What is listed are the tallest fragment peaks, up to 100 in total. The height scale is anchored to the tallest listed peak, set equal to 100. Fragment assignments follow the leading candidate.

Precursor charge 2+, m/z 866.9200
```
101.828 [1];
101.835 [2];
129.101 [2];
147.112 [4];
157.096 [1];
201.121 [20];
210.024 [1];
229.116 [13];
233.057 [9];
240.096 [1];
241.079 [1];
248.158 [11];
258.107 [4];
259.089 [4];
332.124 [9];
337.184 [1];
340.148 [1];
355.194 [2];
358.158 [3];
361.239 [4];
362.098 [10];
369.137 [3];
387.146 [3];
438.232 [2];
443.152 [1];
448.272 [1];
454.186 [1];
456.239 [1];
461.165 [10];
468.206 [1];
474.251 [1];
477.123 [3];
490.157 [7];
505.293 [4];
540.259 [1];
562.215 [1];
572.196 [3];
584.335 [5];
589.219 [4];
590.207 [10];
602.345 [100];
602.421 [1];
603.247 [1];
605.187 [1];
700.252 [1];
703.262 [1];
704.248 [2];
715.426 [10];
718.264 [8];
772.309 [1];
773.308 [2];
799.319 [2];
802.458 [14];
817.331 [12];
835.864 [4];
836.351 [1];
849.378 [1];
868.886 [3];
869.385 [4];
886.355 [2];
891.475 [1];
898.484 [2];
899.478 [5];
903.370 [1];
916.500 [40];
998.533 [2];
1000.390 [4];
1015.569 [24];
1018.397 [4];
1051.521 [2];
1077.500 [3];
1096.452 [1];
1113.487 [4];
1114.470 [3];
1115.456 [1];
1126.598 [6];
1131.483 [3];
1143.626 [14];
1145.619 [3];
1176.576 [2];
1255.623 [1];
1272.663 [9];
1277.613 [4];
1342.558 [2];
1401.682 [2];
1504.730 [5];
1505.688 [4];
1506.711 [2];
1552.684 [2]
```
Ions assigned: 147.112 (y1 +K); 248.158 (y2 +T); 361.239 (y3 +I); 448.272 (y4 +S); 505.293 (y5 +G); 602.345 (y6 +P); 715.426 (y7 +L); 802.458 (y8 +S); 916.500 (y9 +N); 1015.569 (y10 +V); 1143.626 (y11 +Q); 1272.663 (y12 +E); 229.116 (b2 +DI); 332.124 (b3 +C); 461.165 (b4 +E); 590.207 (b5 +E); 718.264 (b6 +Q); 817.331 (b7 +V); 1018.397 (b9 +NS); 1131.483 (b10 +L); 129.101 (y1-H2O); 584.335 (y6-H2O); 898.484 (y9-H2O); 899.478 (y9-NH3); 998.533 (y10-NH3); 1126.598 (y11-NH3); 443.152 (b4-H2O); 572.196 (b5-H2O); 700.252 (b6-H2O); 799.319 (b7-H2O); 1000.390 (b9-H2O); 1113.487 (b10-H2O); 1114.470 (b10-NH3); 201.121 (a2); 562.215 (a5); 233.057 (int CE); 240.096 (int EQ-H2O); 241.079 (int EE-H2O); 258.107 (int EQ); 259.089 (int EE); 355.194 (int SLPG); 362.098 (int CEE); 369.137 (int EEQ-H2O); 387.146 (int EEQ); 456.239 (int PGSIT); 490.157 (int CEEQ)
Best match: DICEEQVNSLPGSITK
Conf.: 99%
Mods: none | Explained intensity: 83% | Cleavages seen: 14 of 15 | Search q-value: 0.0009 | Source protein: Complement C3 (C3, P01024) | Species: Homo sapiens

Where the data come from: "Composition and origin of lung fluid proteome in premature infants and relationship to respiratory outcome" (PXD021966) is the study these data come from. Source species: Homo sapiens. Global proteomics of tracheal aspirate and plasma from intubated extremely premature infants with lung injury, to find the composition and origin of lung fluid proteins and candidate biomarkers of later respiratory outcome. This deposit contains tracheal aspirate and plasma runs from different infants. The proteins had been digested by trypsin. Fragmentation: HCD; instrument: Q Exactive.